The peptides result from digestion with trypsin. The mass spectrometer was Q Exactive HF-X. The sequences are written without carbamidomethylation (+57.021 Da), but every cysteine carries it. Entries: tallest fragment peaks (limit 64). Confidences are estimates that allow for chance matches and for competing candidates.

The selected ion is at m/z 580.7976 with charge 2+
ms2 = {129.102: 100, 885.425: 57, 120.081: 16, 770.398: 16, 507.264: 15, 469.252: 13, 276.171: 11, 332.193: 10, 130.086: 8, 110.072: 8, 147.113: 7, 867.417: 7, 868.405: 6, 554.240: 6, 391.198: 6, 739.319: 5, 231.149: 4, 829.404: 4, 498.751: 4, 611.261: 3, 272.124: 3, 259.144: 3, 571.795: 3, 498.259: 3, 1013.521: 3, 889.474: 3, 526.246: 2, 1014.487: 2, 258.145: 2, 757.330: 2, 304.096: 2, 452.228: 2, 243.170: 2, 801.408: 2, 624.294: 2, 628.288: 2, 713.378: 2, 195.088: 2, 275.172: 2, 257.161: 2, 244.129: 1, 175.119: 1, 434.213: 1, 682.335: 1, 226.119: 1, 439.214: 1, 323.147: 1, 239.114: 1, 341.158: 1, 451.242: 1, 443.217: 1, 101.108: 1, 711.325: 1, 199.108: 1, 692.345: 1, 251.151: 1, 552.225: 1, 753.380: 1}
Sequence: FKN[Deamidated]GMLHGQK (0.99)
PTMs: deamidation on N3 | Monoisotopic mass: 1159.5808 Da | Precursor mass error: -0.1 ppm | Matched intensity: 83% | Bond coverage: 8 of 9 | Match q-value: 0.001 | Order not shown by the fragments: M5-L6
Fragment matches:
129.10,y1-H2O
885.43,y8
120.08,immonium F
770.40,y7
507.26,y9^2
469.25,y4
276.17,b2
332.19,y3
130.09,y1-NH3
110.07,immonium H
147.11,y1
391.20,b3
829.40,b7
498.75,y9-NH3^2
259.14,b2-NH3
571.80,p-H2O^2
1013.52,y9
1014.49,b9
258.15,y2-NH3
304.10,internal-N[Deamidated]GM
452.23,y4-NH3
801.41,a7
713.38,y6
195.09,internal-HG
275.17,y2
257.16,y2-H2O
244.13,internal-KN[Deamidated]
439.21,internal-GMLH
323.15,internal-HGQ
451.24,y4-H2O
443.22,y8^2
101.11,immonium K
692.35,b6
251.15,internal-LH